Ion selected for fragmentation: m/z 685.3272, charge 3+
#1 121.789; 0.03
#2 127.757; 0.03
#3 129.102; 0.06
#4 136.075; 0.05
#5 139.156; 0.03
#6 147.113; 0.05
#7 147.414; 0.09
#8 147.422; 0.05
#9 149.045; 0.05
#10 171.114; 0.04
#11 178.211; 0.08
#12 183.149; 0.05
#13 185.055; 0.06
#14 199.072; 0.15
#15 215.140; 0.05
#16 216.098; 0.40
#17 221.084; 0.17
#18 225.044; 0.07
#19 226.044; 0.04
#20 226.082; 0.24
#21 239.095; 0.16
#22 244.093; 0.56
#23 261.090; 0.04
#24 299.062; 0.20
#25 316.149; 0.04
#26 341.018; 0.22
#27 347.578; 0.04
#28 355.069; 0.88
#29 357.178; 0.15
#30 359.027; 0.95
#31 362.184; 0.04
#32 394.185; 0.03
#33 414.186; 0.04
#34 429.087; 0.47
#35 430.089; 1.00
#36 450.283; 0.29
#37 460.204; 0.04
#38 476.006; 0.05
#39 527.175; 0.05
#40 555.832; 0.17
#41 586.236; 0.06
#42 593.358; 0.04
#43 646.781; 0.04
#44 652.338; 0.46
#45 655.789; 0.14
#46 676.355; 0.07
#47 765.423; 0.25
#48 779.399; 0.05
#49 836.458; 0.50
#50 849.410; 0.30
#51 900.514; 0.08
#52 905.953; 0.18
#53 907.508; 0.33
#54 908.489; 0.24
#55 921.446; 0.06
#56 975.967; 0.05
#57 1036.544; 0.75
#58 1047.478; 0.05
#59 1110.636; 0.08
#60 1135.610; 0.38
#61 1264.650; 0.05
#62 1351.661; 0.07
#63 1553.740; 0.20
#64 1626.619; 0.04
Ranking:
1) NELGSSDSEVEAAISDFRK, secure, 99%
Modified residues: none
Calculated mass: 2052.9600 Da
Mass error: -0.1 ppm
Matched intensity: 46%
Cleavages seen: 13 of 18
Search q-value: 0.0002
Protein: Protein AATF (LOC113506159, A0A7E5WWA5)
Measured neutral mass: 2052.960 Da
Residues whose order the peaks leave open: N1-E2, G4-S5, S6-D7, S15-D16, F17-R18
Ions assigned:
y9	1036.544
b2	244.093
y7	836.458
y5	652.338
a2	216.098
y10	1135.610
y8	907.508
y16 2+	849.410
y3	450.283
y6	765.423
b2-H2O	226.082
y14	1553.740
y17 2+	905.953
b3	357.178
y12	1351.661
y12 2+	676.355
y1-H2O	129.102
y11	1264.650
y1	147.113
internal-SEV	316.149
internal-LG	171.114

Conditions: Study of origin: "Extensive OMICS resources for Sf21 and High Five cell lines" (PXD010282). Organisms in this study: Spodoptera frugiperda and Trichoplusia ni. The sample: strain: High Five; material: cells; extract: tryptic peptides, high pH reversed-phase prefractionated; method: MaxQuant Andromeda peak list, HCD FTMS. Digestion enzyme: trypsin. Processing: isotope clusters collapsed and converted to charge 1; other peaks left as measured.